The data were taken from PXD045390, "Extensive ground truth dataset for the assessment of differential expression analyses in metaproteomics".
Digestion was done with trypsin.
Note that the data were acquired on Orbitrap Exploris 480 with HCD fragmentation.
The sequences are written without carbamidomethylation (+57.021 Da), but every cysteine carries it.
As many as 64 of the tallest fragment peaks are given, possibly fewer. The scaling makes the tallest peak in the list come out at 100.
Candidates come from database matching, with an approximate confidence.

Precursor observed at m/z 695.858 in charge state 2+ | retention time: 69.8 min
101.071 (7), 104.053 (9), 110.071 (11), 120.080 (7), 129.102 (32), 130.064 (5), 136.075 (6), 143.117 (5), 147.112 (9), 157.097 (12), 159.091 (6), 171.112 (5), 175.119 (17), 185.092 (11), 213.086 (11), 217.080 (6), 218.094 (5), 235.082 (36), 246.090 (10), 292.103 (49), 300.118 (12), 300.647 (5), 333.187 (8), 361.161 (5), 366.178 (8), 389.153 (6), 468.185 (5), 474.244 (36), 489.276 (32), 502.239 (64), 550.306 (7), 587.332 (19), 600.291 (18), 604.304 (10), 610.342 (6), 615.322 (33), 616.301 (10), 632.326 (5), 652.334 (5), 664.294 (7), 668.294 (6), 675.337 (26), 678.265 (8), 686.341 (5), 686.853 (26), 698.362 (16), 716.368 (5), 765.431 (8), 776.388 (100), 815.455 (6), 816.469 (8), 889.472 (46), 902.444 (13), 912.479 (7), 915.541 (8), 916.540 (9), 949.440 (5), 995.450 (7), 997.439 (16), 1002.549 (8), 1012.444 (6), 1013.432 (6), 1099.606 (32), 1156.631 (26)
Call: HN(-nh3)GPLLTADGVGTR (confidence 75%)
Measured neutral mass: 1389.701 Da
Annotation:
101.071 7 unassigned
104.053 9 unassigned
110.071 11 immonium H
120.080 7 unassigned
129.102 32 internal GV-CO
130.064 5 unassigned
136.075 6 unassigned
143.117 5 unassigned
147.112 9 unassigned
157.097 12 internal GV
159.091 6 unassigned
171.112 5 unassigned
175.119 17 y1
185.092 11 unassigned
213.086 11 unassigned
217.080 6 unassigned
218.094 5 unassigned
235.082 36 b2
246.090 10 unassigned
292.103 49 b3
300.118 12 unassigned
300.647 5 unassigned
333.187 8 y3
361.161 5 a4
366.178 8 unassigned
389.153 6 b4
468.185 5 unassigned
474.244 36 a5
489.276 32 y5
502.239 64 b5
550.306 7 y11²⁺
587.332 19 a6
600.291 18 b13-NH3²⁺
604.304 10 y6
610.342 6 unassigned
615.322 33 b6
616.301 10 unassigned
632.326 5 unassigned
652.334 5 unassigned
664.294 7 unassigned
668.294 6 unassigned
675.337 26 y7
678.265 8 unassigned
686.341 5 unassigned
686.853 26 parent-H2O²⁺
698.362 16 b7-H2O
716.368 5 b7
765.431 8 unassigned
776.388 100 y8
815.455 6 unassigned
816.469 8 unassigned
889.472 46 y9
902.444 13 b9
912.479 7 unassigned
915.541 8 unassigned
916.540 9 unassigned
949.440 5 unassigned
995.450 7 unassigned
997.439 16 unassigned
1002.549 8 y10
1012.444 6 unassigned
1013.432 6 unassigned
1099.606 32 y11
1156.631 26 y12